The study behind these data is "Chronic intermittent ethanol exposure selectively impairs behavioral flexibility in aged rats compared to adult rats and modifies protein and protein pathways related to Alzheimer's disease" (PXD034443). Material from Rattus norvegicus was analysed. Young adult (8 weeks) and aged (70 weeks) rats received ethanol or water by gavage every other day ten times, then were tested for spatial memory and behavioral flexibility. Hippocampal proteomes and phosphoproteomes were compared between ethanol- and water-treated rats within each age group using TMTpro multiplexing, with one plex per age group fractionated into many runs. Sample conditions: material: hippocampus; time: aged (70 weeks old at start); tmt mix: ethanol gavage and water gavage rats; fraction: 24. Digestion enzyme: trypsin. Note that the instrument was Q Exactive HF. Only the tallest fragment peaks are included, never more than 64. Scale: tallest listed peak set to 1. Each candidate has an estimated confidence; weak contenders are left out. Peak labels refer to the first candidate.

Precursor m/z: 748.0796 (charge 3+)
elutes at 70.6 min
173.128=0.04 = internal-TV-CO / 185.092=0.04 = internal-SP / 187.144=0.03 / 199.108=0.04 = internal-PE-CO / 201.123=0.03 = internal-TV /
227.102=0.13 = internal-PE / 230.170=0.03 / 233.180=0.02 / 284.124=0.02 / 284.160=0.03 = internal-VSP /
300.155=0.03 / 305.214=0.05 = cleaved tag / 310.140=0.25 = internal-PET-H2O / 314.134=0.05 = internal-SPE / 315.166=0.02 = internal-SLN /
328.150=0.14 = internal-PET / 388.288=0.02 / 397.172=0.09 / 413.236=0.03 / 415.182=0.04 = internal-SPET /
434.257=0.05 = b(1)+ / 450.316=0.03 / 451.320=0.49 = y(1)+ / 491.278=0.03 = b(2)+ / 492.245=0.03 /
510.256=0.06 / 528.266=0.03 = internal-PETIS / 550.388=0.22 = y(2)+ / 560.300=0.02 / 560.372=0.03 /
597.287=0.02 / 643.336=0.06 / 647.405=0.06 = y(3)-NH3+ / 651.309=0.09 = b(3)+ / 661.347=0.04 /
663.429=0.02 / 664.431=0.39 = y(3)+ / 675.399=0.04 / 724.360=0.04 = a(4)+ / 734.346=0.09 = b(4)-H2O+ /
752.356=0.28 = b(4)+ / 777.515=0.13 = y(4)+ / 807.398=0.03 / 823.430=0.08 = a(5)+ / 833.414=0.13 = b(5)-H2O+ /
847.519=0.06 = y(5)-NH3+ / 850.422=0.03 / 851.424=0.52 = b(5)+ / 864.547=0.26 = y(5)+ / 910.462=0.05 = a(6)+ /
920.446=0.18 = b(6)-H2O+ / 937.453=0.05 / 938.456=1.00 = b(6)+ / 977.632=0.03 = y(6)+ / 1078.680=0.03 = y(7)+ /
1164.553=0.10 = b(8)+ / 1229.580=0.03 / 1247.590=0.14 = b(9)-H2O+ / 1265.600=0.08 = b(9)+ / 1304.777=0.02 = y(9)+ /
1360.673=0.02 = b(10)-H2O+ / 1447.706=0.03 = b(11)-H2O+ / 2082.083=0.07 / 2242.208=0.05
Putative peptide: (tmtpro)-EGC(cam)TVSPETISLNVK(tmtpro)
How sure: secure
Runners-up: -
Calculated monoisotopic mass: 2241.2172 Da | Cleavages seen: 13 of 14 | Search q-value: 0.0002 | Taxon: Rattus norvegicus | Order taken from the database: P7-E8